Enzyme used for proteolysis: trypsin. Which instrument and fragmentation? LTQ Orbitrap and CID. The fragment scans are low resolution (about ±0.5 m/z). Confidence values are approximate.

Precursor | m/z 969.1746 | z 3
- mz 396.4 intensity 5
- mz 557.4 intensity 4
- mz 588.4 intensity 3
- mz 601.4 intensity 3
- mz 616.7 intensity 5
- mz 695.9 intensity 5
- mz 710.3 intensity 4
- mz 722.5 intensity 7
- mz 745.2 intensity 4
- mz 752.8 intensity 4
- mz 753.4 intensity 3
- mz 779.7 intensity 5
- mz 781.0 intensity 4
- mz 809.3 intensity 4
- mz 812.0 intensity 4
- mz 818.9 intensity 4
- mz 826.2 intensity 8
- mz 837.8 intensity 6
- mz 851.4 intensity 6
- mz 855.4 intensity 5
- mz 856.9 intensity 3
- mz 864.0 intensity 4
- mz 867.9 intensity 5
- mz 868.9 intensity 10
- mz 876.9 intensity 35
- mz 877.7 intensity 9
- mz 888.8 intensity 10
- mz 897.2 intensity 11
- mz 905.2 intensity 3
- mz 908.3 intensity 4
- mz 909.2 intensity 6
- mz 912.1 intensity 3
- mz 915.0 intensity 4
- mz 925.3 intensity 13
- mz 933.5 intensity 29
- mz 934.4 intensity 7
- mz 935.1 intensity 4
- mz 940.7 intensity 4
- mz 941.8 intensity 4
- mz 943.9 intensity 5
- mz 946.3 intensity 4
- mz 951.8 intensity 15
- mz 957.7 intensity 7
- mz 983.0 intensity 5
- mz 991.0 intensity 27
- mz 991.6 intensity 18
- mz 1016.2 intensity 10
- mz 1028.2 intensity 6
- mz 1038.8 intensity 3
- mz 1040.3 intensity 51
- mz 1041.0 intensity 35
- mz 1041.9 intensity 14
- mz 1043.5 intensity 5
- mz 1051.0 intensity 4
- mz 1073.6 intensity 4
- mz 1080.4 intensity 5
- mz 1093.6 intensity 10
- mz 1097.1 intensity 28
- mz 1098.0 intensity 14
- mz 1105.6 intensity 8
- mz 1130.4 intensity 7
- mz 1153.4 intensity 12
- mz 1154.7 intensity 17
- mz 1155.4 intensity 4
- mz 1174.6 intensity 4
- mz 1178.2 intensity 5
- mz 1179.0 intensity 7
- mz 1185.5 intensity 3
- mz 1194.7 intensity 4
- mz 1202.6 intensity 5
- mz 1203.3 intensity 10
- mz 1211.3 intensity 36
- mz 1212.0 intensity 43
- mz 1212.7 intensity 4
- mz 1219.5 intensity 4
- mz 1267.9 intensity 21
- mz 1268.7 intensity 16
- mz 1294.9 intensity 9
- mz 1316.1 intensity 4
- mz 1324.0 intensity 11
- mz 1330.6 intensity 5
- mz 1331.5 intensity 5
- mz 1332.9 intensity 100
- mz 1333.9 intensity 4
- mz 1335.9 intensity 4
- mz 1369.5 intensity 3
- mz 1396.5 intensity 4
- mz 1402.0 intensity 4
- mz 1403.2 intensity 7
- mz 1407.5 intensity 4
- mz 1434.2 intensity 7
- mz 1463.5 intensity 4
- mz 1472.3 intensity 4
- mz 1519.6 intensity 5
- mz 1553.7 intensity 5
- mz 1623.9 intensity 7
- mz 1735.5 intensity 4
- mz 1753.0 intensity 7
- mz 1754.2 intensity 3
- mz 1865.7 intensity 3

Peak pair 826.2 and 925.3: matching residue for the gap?
Gap 99.1: valine (V), residue mass 99.1.

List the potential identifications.
  LQEINDIVDIPLVLHGGSSTGDENLTR, 0.99

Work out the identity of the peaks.
ion	m/z
y25 2+	1332.9
y23 2+	1212.0
y20 2+	1041.0
y17 2+	876.9
y18 2+	933.5
y21 2+	1097.1
y19 2+	991.0
y24 2+	1267.9
y22 2+	1154.7
b8	925.3
b10	1153.4
y25-NH3 2+ or y25-H2O 2+	1324.0
y25 3+	888.8
b7	826.2
y13	1330.6
b7-NH3	809.3
b8-NH3	908.3
b15 2+	856.9